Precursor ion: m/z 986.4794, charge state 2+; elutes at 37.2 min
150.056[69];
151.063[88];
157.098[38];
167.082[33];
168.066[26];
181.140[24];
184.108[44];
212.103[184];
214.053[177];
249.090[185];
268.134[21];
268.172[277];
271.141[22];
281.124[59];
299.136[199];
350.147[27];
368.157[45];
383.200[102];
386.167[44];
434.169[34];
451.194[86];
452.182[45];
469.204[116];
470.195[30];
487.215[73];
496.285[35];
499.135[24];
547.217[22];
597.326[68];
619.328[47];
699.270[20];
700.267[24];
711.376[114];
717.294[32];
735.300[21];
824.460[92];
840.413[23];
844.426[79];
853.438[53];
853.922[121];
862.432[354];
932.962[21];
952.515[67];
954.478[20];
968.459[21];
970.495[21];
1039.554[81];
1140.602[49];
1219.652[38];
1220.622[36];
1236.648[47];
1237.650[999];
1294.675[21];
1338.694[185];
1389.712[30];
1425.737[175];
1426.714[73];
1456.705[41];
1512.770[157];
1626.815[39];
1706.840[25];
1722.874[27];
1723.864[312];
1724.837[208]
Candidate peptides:
1) TM(ox)PNSSTPTSQINTIDSR(+6)	99%
Molecular formula: C72[13C]6H132N24O33S
Monoisotopic mass: 1970.9311 Da
Precursor mass error: +6.7 ppm
Share of listed intensity explained: 74%
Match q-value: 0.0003
Neutral mass: 1970.944 Da
Stretches of unproven order: T1-M2
Fragment ions:
- 1237.650: y11
- 862.432: y16++
- 1723.864: y16
- 268.172: y2
- 299.136: internal-PNS
- 249.090: b2
- 1338.694: y12
- 212.103: internal-PN
- 1425.737: y13
- 1512.770: y14
- 853.922: y16-NH3++
- 711.376: y6
- 383.200: y3
- 824.460: y7
- 1039.554: y9
- 487.215: internal-PNSST
- 597.326: y5
- 952.515: y8
- 281.124: internal-PNS-H2O
- 853.438: y16-H2O++
- 1140.602: y10
- 619.328: y11++
- 184.108: internal-PN-CO
- 386.167: internal-PNSS
- 1626.815: y15
- 1219.652: y11-H2O
- 1220.622: y11-NH3
- 496.285: y4
- 717.294: b7-H2O
- 1706.840: y16-NH3
- 181.140: y1
- 547.217: b5
- 735.300: b7
- 954.478: precursor-CH4SO++

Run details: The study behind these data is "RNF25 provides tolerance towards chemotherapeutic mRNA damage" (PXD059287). This one is from Homo sapiens. The study asks how cells tolerate RNA damage caused by the chemotherapeutic nucleoside analogue azacytidine, and identifies RNF25 as a resistance factor and GCN1/GCN2 as mediators of the integrated stress response. Triple-SILAC-labelled HAP1 cells of different genotypes (control AAVS, RNF25, GCN1 or GCN2 knockout) were treated with cytidine or azacytidine for 4 hours. Labels were pooled, and ubiquitylome (diGly) and phosphoproteome enrichments were analysed. The sample: strain: HAP1; material: cells; dose: 5 µM; time: 4 hours; extract: diGly (ubiquitin remnant) peptide enrichment. The proteins had been digested by trypsin. MS/MS on Q Exactive Plus, fragmentation by HCD.